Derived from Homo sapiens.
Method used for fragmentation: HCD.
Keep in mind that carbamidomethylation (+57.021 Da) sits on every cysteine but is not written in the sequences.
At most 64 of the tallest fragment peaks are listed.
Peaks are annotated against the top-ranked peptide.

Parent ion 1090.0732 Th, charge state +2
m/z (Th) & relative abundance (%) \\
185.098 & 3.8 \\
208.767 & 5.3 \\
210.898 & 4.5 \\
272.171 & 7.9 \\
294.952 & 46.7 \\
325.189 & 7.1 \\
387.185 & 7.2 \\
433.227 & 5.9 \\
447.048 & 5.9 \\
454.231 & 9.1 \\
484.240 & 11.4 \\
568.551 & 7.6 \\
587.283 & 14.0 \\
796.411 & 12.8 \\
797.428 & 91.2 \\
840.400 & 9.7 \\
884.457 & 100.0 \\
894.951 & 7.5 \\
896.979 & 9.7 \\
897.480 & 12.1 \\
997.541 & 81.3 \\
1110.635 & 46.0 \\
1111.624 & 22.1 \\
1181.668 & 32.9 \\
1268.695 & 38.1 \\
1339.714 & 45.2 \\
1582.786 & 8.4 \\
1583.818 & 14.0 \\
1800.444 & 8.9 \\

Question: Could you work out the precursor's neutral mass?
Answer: Evaluating 2 × (m/z − 1.00728) gives 2178.132 Da.

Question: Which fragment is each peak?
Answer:
y2 272.171
y5 587.283
y7 797.428
y8 884.457
y9 997.541
y10 1110.635
y11 1181.668
y12 1268.695
y13 1339.714
y17 2+ 896.979
b4 387.185
b5 484.240
b8 840.400
int(PIN) 325.189
int(PINE) 454.231
y17 2+ M+1 897.480

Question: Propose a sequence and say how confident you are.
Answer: ASLDPINEASAILSPLNSNPR, probability 0.99

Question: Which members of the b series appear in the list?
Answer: b4, b5 and b8.

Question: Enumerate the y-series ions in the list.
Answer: y2, y5, y7, y8, y9, y10, y11, y12, y13 and y17.

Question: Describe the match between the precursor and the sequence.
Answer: Computed m/z 1090.0713, giving +1.7 ppm error.